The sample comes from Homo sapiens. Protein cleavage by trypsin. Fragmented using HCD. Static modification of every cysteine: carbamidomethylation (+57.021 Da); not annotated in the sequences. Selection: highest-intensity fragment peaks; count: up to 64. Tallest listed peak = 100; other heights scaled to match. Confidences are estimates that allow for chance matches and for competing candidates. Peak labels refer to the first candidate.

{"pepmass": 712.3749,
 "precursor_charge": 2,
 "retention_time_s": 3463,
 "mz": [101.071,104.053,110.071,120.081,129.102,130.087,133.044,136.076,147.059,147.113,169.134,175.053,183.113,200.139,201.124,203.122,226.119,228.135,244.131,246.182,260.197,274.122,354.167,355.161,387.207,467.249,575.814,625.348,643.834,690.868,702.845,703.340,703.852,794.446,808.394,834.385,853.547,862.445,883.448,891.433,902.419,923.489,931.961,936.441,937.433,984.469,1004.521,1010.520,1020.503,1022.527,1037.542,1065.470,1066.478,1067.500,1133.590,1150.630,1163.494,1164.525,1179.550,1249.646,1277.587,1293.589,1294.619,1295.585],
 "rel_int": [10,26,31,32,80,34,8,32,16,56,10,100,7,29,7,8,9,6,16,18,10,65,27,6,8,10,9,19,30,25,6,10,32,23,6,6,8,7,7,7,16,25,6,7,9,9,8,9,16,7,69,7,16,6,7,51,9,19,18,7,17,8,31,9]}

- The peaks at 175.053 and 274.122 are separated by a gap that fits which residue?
  The difference is 99.069, which corresponds to valine (V), residue mass 99.068.

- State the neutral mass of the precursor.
  The calculation (m/z − 1.00728) × 2 returns 1422.735 Da.

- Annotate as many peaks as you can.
  y1 +K: 147.113
y2 +I: 260.197
y6: 794.446
y7 +E: 923.489
y8 +N: 1037.542
y9 +L: 1150.630
y9^2+: 575.814
y10^2+ +V: 625.348
b1 +[+43.0058]-M: 175.053
b2 +V: 274.122
b3 +L: 387.207
y1-H2O: 129.102
y1-NH3: 130.087
y8-NH3: 1020.503
y9-NH3: 1133.590
a1: 147.059
p-NH3^2+: 703.852
internal LN-CO: 200.139
internal LN: 228.135
Imm-M: 104.053
Imm-Y: 136.076

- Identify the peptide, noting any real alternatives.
  [+43.0058]-MVLNETYRNIK
Confidence: near certain, 99%
Other candidates: n/a

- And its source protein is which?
  CCR4-NOT transcription complex subunit 1 (CNOT1, A5YKK6), residues 1164 to 1174.